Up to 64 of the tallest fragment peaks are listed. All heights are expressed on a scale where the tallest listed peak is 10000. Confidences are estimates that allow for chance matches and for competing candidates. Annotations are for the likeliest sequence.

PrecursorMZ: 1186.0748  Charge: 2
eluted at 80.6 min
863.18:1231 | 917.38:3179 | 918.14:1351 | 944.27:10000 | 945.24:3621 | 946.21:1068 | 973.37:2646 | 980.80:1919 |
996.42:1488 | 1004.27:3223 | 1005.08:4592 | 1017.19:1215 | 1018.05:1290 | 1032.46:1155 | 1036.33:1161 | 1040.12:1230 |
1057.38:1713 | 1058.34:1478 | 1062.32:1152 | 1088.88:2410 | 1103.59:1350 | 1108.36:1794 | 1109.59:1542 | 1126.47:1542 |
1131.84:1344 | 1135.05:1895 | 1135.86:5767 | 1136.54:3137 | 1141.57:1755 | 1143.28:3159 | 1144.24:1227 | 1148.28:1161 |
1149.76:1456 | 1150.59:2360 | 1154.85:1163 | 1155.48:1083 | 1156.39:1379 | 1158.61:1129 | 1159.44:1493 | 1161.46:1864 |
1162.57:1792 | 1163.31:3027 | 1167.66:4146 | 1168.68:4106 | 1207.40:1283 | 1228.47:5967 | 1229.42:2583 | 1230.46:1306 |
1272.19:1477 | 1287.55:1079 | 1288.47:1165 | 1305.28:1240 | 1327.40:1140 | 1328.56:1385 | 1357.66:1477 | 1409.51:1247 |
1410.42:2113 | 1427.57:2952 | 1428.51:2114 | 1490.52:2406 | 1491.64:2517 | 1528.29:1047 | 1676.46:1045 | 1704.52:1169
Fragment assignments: y8+ 944.27, y9+ +L 1057.38, y11+ +GN 1228.47, y12+ +V 1327.40, y13+ +Y 1490.52, y18++ 1004.27, b10+ 1143.28, b13+ +GNL 1427.57, b8-H2O+ 863.18, b13-H2O+ 1409.51, y8+ isotope 945.24, b10+ isotope 1144.24, y11+ isotope 1229.42, b13+ isotope 1428.51, y13+ isotope 1491.64
Likeliest peptide: EYAPSFSVYVGNLPWNVDSAR, probability 0.90
PTMs: none; Molecular formula: C109H155N27O33; Calculated mass: 2370.1281 Da; Precursor error: +2.9 ppm; Cleavages seen: 6 of 20; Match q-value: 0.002

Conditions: Enzymatic digestion was performed using trypsin. How were the ions fragmented? By CID. MS2 resolution: low (0.5 m/z tolerance).